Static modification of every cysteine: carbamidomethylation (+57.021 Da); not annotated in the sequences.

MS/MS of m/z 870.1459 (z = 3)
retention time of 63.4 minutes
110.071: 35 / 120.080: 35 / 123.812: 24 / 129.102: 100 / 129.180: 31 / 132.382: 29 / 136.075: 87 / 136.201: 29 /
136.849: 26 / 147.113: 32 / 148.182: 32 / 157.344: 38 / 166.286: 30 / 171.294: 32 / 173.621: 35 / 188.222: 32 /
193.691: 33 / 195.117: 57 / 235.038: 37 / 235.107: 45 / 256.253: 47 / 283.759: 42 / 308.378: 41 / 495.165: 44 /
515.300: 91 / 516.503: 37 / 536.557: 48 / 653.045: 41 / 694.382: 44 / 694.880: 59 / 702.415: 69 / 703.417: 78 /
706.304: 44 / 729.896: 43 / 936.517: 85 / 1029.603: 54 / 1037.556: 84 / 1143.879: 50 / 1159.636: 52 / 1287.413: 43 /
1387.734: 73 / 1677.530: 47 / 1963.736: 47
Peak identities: y(1)-H2O = 129.102, imm. Y = 136.075, y(1) = 147.113, b(2) = 235.107, b(12)²⁺ = 694.382, b(12)²⁺+i = 694.880, y(7) = 702.415, b(6) = 706.304, b(13)²⁺ = 729.896, y(9) = 936.517, y(10) = 1037.556, b(10) = 1159.636
First choice: YANEDIKIIVLDALTYAGNLGTIK
How sure: 0.90
Molecular formula: C119H194N28O37; Explained intensity: 36%; From protein: dTDP-glucose 4,6-dehydratase (PIOMA14_I_0107, A0A0S3UGG5); Protein positions: 26-49; Protein's organism: Prevotella intermedia; Precursor neutral mass: 2607.416 Da; Stretches of unproven order: Y1-A2, N3-I6, K7-V10, L11-D12, Y16-A17, G18-I23

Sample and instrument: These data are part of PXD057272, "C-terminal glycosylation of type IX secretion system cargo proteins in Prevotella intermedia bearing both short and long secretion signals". Biological source: Prevotella intermedia ATCC 25611 = DSM 20706. Experimental condition: strain: ATCC 25611; medium: brain-heart infusion and tryptic soy broth with hemin, vitamin K and cysteine; time: 24 h growth. Digestion protease: trypsin. For these measurements the instrument was Orbitrap Fusion Lumos.